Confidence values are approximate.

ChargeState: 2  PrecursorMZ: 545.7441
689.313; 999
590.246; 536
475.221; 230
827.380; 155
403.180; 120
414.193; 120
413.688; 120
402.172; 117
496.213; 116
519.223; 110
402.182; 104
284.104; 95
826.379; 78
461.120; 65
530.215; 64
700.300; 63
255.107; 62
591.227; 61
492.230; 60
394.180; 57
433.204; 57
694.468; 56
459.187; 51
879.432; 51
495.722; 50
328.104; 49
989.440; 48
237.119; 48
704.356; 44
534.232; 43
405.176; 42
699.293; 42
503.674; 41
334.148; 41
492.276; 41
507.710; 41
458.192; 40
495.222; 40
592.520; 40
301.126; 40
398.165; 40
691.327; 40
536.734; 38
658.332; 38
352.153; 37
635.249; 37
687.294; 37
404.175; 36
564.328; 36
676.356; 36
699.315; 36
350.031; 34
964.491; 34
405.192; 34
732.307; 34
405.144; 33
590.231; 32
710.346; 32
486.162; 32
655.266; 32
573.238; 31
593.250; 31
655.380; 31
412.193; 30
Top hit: TYHVDANDR (very strong, 99%)
Chemical formula: C45H67N15O17
Monoisotopic mass: 1089.4839 Da
Explained intensity: 51%
Bonds covered: 6 of 8
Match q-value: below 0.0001
Ion assignments: a2 (237.119), internal YH (301.126), b3 (402.182), y7-NH3++ (405.176), y7++ (413.688), y7++ M+1 (414.193), y4-NH3 (458.192), y4 (475.221), y8++ (495.222), y8++ M+1 (495.722), precursor-H2O++ (536.734), y5 (590.246), b6 (687.294), y6 (689.313), y7 (826.379), y8 (989.440)

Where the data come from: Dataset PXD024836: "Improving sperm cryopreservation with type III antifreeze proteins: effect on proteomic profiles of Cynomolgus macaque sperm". Sample details: organism: Macaca fascicularis; material: sperm. The proteins underwent trypsin digestion. Acquisition instrument: timsTOF Pro.